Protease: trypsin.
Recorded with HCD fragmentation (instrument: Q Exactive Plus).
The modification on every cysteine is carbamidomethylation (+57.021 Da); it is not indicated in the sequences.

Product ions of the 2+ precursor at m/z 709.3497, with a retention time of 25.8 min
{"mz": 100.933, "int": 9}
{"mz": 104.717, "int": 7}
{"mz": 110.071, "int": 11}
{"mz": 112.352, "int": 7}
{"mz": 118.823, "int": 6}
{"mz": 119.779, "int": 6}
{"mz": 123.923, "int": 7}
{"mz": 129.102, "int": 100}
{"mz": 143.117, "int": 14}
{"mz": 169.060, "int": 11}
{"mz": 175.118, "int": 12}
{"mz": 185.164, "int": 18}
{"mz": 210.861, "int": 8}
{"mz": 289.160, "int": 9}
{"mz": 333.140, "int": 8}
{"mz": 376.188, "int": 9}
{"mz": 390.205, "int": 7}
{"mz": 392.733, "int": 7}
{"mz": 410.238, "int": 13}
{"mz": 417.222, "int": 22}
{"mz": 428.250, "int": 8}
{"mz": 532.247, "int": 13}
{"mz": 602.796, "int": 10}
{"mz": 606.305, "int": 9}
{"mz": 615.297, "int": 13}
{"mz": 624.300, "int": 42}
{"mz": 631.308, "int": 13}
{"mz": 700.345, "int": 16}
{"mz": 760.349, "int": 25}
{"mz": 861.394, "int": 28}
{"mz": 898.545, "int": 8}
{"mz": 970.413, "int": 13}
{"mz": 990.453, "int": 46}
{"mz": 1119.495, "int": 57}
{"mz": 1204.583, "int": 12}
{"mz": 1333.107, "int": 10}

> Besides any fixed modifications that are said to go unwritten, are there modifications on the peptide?
Nope.

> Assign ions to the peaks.
y1+ at 175.118, y2+ at 289.160, y3+ at 417.222, y4+ at 532.247, y5+ at 631.308, y6+ at 760.349, y7+ at 861.394, y8+ at 990.453, y9+ at 1119.495, y10++ at 624.300, b4+ at 428.250, y10-H2O++ at 615.297, b4-H2O+ at 410.238, a2+ at 143.117, p-H2O++ at 700.345

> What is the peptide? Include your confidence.
1. GLKEETEVDQNR (prob. 0.99)

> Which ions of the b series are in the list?
b4.